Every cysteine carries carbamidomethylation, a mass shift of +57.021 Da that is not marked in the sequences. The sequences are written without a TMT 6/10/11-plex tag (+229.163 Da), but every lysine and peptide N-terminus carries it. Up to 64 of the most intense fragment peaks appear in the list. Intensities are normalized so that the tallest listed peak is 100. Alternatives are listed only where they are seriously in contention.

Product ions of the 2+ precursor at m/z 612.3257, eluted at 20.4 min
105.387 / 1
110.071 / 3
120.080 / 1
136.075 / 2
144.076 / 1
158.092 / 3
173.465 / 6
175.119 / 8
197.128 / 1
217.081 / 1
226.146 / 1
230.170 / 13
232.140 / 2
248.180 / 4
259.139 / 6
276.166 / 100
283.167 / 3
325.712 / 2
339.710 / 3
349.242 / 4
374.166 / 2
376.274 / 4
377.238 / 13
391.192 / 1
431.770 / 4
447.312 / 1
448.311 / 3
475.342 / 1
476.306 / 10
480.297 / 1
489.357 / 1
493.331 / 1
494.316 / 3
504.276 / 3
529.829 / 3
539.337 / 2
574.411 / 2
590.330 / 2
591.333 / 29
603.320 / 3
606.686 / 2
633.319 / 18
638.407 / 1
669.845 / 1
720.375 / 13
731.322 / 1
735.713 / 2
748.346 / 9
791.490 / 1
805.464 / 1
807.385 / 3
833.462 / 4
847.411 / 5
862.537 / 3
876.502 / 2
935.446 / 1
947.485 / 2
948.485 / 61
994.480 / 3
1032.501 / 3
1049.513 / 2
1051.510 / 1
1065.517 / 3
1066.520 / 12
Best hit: FVN(deam)ELDTR (0.99)
Formula: C51[13C]4H87N12[15N]O18; Error: -2.3 ppm; Taxon: Chaetomium thermophilum; Order taken from the database: none
Interpreted peaks:
276.17 y2
948.49 b6
591.33 b3
633.32 y5
230.17 tag ion
720.38 b4
377.24 b1
476.31 b2
748.35 y6
175.12 y1
259.14 y2-NH3
847.41 y7
833.46 b5
349.24 a1
1032.50 b7-NH3
448.31 a2
504.28 y4
158.09 y1-NH3
603.32 p-H2O^2
374.17 y3-NH3
805.46 a5
120.08 imm. F
731.32 y6-NH3
391.19 y3
217.08 internal DT

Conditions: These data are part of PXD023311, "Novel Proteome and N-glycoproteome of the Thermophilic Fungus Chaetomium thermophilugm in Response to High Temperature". Organism of origin: Thermochaetoides thermophila. For digestion, trypsin was used. The instrument in this experiment was Q Exactive Plus; ions were fragmented by HCD.